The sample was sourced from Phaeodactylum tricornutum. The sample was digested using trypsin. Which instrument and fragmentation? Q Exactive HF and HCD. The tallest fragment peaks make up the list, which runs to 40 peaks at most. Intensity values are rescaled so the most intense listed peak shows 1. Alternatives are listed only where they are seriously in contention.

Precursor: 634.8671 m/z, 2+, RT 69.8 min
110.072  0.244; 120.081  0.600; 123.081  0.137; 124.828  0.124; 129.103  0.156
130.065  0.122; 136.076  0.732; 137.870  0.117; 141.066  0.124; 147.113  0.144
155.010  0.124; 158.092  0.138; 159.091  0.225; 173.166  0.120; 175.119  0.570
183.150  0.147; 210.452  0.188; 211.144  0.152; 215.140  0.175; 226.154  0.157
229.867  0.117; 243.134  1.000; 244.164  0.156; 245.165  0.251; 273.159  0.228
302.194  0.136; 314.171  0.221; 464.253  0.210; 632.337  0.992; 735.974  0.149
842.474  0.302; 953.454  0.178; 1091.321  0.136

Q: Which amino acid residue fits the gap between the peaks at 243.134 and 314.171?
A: The two peaks differ by 71.037; this matches alanine (A), residue mass 71.037.

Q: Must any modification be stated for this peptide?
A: Nope.

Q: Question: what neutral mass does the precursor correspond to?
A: First m/z − 1.00728, then × 2: 1267.720 Da.

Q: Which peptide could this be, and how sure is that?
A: LEALPLPAYGPK
Confidence: near certain

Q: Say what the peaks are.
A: 243.134 (b(2)), 632.337 (y(6)), 136.076 (immonium Y), 842.474 (y(8)), 314.171 (b(3)), 464.253 (y(4)), 215.140 (a(2)), 226.154 (y(2)-H2O), 129.103 (y(1)-H2O), 244.164 (y(2)), 211.144 (int. LP), 183.150 (int. LP-CO), 147.113 (y(1))

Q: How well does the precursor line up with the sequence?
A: Calculation gives m/z 634.8661, hence an error of +1.6 ppm.

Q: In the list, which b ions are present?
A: b2 and b3.